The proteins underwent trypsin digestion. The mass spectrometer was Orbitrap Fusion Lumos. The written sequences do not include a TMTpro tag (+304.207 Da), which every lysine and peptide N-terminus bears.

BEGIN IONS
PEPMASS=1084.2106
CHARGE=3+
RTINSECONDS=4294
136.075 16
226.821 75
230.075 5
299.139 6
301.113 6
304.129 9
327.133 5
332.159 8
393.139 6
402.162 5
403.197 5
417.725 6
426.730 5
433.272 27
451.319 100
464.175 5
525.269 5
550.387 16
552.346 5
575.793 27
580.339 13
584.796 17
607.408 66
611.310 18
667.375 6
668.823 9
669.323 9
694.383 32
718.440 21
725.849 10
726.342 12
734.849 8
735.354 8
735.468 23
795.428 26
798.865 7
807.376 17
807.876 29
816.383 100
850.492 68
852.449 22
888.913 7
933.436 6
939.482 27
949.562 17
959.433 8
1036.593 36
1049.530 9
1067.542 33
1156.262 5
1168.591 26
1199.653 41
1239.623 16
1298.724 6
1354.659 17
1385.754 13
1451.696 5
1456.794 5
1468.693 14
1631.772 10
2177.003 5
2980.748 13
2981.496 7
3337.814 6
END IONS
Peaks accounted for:
mz,ion
451.319,y1
850.492,y5
607.408,y3
1199.653,y8
1036.593,y7
1067.542,b7
694.383,b3
433.272,b1
939.482,b6
1168.591,b8
795.428,b4
735.468,y4
852.449,b5
718.440,y4-NH3
949.562,y6
1354.659,b10
136.075,Y immonium
1239.623,b9
550.387,y2
1468.693,b11
1385.754,y10
580.339,b2
1631.772,b12
1049.530,b7-H2O
299.139,internal YY-CO
301.113,internal ADN
393.139,internal DNY
1298.724,y9
1456.794,y11
402.162,internal TADN
552.346,a2
464.175,internal ADNY
327.133,internal YY
230.075,internal DN
Candidate sequences:
- QFNTGSQTADNYYASVYSVDQGVK	high
PTMs: only the fixed ones
Molecular formula: C131[13C]14H218N32[15N]4O48
Error: +0.7 ppm
Matched intensity: 62%
Cleavages seen: 23 of 23
Observed mass: 3249.610 Da
Residues the ladder does not order: none